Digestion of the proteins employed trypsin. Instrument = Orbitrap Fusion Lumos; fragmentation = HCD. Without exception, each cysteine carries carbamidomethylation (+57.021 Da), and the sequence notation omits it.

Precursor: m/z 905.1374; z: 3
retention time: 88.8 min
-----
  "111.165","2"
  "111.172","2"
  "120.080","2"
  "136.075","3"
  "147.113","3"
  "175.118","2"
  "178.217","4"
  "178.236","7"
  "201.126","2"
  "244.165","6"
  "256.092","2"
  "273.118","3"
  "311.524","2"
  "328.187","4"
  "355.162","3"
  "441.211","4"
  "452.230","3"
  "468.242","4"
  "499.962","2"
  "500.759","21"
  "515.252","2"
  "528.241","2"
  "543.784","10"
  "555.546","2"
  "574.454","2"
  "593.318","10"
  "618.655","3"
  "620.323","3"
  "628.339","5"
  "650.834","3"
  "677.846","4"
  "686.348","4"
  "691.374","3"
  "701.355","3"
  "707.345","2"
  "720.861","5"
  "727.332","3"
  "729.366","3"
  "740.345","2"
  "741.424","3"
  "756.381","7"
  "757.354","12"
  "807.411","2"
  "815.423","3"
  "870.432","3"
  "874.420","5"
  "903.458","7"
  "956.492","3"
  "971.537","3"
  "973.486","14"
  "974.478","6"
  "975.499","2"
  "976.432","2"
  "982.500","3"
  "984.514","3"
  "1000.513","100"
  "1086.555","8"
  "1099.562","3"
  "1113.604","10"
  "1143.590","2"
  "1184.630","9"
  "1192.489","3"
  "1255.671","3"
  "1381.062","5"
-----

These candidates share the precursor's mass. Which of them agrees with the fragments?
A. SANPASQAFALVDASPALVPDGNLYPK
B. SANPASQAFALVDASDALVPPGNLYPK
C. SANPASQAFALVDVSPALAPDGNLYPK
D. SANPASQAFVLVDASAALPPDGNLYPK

Choice D (SANPASQAFVLVDASAALPPDGNLYPK). Ion types: b and y; matched: 10 for A, 8 for B, 13 for C and 18 for D.

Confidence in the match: firm
Explained peaks:
y1 +K 147.11
y2 +P 244.17
y6 691.37
y8 +PD 903.46
y8++ 452.23
y9 +P 1000.51
y9++ 500.76
y10 +L 1113.60
y11 +A 1184.63
y12 +A 1255.67
y12++ 628.34
b3 +SAN 273.12
b5 +PA 441.21
b6 +S 528.24
b8 +QA 727.33
b9 +F 874.42
b10 +V 973.49
b11 +L 1086.56
y9-H2O 982.50
y15-NH3++ 756.38
b3-NH3 256.09
internal-LVD 328.19
immonium F 120.08
immonium Y 136.08